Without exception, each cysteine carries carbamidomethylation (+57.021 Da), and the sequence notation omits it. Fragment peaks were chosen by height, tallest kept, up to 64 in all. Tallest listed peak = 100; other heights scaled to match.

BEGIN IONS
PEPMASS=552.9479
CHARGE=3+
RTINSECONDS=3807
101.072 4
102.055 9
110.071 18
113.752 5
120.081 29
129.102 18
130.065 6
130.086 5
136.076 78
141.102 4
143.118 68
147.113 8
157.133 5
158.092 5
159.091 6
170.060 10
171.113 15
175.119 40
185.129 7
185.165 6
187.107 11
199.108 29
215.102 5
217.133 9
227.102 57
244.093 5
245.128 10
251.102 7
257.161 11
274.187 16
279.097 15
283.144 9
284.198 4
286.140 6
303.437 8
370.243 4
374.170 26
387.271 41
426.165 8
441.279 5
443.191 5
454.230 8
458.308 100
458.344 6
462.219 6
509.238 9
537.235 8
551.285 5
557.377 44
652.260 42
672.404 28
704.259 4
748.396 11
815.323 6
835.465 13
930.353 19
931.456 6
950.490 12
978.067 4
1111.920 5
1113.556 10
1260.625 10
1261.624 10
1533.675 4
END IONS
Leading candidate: GIPEFYDYDVALVR (near certain)
Calculated monoisotopic mass: 1655.8195 Da
Share of listed intensity explained: 78%
Bond coverage: 11 of 13
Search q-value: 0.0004
Neutral mass: 1655.822 Da
Ions assigned:
| m/z | ion |
|---|---|
| 102.055 | E immonium |
| 120.081 | F immonium |
| 136.076 | Y immonium |
| 143.118 | a2 |
| 157.133 | AL-CO internal |
| 158.092 | y1-NH3 |
| 171.113 | b2 |
| 175.119 | y1 |
| 185.129 | AL internal |
| 187.107 | DV-CO internal |
| 199.108 | PE-CO internal |
| 215.102 | DV internal |
| 227.102 | PE internal |
| 251.102 | YD-CO internal |
| 257.161 | y2-NH3 |
| 274.187 | y2 |
| 279.097 | YD internal |
| 284.198 | VAL internal |
| 286.140 | DVA internal |
| 370.243 | y3-NH3 |
| 374.170 | PEF internal |
| 387.271 | y3 |
| 426.165 | FYD internal |
| 441.279 | y4-NH3 |
| 458.308 | y4 |
| 537.235 | PEFY internal |
| 557.377 | y5 |
| 652.260 | PEFYD internal |
| 672.404 | y6 |
| 815.323 | PEFYDY internal |
| 835.465 | y7 |
| 950.490 | y8 |
| 1113.556 | y9 |
| 1260.625 | y10 |
| 1261.624 | y10 isotope |

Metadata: The proteins had been digested by trypsin. Instrument for these spectra: Q Exactive HF-X.